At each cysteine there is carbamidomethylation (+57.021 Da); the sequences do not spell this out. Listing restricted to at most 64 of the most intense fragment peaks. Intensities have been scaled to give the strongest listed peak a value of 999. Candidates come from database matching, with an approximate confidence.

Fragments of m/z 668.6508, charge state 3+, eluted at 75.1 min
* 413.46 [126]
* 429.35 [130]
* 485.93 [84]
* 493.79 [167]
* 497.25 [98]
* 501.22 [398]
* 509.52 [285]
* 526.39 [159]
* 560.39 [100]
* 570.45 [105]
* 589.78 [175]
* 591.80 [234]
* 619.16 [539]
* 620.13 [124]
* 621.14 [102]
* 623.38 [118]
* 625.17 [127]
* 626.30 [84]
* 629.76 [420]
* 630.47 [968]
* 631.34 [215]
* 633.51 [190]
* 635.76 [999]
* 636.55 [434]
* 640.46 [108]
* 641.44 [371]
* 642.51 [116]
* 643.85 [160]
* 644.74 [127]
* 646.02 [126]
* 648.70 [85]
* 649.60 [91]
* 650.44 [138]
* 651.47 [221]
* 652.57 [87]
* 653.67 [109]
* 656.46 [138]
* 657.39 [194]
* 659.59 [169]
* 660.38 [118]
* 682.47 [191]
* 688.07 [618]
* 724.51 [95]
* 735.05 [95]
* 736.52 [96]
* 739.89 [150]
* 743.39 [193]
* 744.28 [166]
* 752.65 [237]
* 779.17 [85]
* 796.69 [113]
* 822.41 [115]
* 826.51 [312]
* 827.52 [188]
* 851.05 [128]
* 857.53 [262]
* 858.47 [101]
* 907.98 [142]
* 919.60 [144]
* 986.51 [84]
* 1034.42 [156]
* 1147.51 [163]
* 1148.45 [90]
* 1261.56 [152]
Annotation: 413.46 = b4+ | 485.93 = y9++ | 501.22 = y5+ | 526.39 = b5+ | 591.80 = y11++ | 623.38 = b6-H2O+ | 630.47 = y6+ | 633.51 = y12-H3PO4++ | 635.76 = precursor-H3PO4+++ | 641.44 = b6+ | 642.51 = b6+ isotope | 682.47 = y12++ | 688.07 = b12++ | 739.89 = y13++ | 743.39 = y7+ | 752.65 = b13++ | 796.69 = y14++ | 822.41 = b7+ | 857.53 = y8+ | 858.47 = y8+ isotope | 919.60 = b8+ | 1034.42 = b9+ | 1147.51 = b10+ | 1148.45 = b10+ isotope | 1261.56 = b11+
ID: VQANLDT[Phospho]PDINIEGPEAK
ID confidence: firm
Chemical formula: C82H135N22O34P
Monoisotopic mass: 2002.9249 Da
Error: +2.8 ppm
Share of listed intensity explained: 50%
Bonds covered: 10 of 17
Organism: Mus musculus
Measured neutral mass: 2002.931 Da
Order not fixed by the main ion series: V1-N4, G14-K18

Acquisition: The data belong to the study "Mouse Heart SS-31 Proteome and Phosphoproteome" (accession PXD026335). The specimen is from Mus musculus. Recorded for this sample: material: heart; extract: phosphopeptide enrichment (Fe-IMAC); method: LTQ Orbitrap Velos, CID ion trap MS/MS. Cleavage enzyme: trypsin. Fragmented by CID. MS2 resolution: low (0.5 m/z tolerance).